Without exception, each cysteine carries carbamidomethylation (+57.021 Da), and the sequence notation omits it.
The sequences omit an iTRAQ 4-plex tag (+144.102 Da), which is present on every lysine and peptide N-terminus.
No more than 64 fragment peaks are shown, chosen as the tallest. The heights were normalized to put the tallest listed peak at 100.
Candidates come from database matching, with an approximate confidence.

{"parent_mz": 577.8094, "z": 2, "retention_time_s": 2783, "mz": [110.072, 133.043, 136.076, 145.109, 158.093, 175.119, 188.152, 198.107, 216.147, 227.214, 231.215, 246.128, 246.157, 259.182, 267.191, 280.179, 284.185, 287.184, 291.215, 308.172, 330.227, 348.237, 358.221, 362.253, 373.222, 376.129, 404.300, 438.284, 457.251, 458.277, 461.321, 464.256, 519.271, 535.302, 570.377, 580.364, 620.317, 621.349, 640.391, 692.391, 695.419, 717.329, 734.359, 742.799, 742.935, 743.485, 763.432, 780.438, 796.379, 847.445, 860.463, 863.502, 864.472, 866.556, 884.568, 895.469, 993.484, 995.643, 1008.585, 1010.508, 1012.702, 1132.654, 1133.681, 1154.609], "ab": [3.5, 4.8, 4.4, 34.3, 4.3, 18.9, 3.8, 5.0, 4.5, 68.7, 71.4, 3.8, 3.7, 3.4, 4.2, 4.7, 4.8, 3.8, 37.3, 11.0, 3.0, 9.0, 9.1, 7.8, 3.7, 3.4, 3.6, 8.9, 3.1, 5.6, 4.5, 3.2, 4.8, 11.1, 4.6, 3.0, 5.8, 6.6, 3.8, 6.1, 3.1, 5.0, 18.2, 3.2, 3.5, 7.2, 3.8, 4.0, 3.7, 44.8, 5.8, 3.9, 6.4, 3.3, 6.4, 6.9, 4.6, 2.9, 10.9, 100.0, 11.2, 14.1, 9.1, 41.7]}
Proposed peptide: YLNTCLAR, probability 99%
PTMs: only the fixed ones | Elemental formula: C47[13C]3H83N14[15N]O14S | Precursor mass error: +0.6 ppm | Intensity explained: 30% | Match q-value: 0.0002 | Measured neutral mass: 1153.604 Da | Order not fixed by the main ion series: none
Peak assignments: imm(C(cam)) 133.04; imm(Y) 136.08; whole tag 145.11; y1-NH3 158.09; y1 175.12; y2 246.16; a1 280.18; b1 308.17; y4 519.27; b3 535.30; y5 620.32; y6-NH3 717.33; y6 734.36; b5 796.38; y7 847.45; p 1154.61

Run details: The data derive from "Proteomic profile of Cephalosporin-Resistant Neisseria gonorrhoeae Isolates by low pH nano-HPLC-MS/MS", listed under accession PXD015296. The sample is from Neisseria gonorrhoeae. Protein digestion was performed with trypsin. Analysis was carried out on Q Exactive.